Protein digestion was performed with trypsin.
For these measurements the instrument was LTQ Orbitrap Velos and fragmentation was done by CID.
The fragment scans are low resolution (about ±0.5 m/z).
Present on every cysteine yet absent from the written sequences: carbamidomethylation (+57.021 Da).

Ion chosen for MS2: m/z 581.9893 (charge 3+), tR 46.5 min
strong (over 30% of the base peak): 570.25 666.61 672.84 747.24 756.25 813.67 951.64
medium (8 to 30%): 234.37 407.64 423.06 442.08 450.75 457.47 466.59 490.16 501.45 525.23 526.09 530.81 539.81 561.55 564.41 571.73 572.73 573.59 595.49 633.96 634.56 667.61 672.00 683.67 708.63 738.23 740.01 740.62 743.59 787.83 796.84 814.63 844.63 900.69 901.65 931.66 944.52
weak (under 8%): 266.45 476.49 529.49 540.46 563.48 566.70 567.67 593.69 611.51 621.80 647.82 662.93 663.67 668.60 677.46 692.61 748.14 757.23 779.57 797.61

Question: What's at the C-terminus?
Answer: Lysine [K].

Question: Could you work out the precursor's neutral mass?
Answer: Using (m/z − 1.00728) × 3, the mass is 1742.946 Da.

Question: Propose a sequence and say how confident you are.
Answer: VK[Label:13C(6)]PAPDETSFSEALLK[Label:13C(6)], probability 99%

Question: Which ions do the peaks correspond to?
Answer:
756.25,y14++
747.24,y14-H2O++
666.61,y6+
813.67,y7+
796.84,b15++
900.69,y8+
561.55,y5-H2O+
407.64,y7++
423.06,b8++
466.59,b9++
814.63,y7+ 13C
667.61,y6+ 13C
844.63,b8+
234.37,b2+
539.81,b10++
743.59,b7+
672.00,y12++
501.45,y9++
931.66,b9+
457.47,b9-H2O++
901.65,y8+ 13C
683.67,b13++
740.01,b14++
442.08,y8-H2O++
266.45,y2+

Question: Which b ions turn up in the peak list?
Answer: b2, b7, b8, b9, b10, b13, b14 and b15.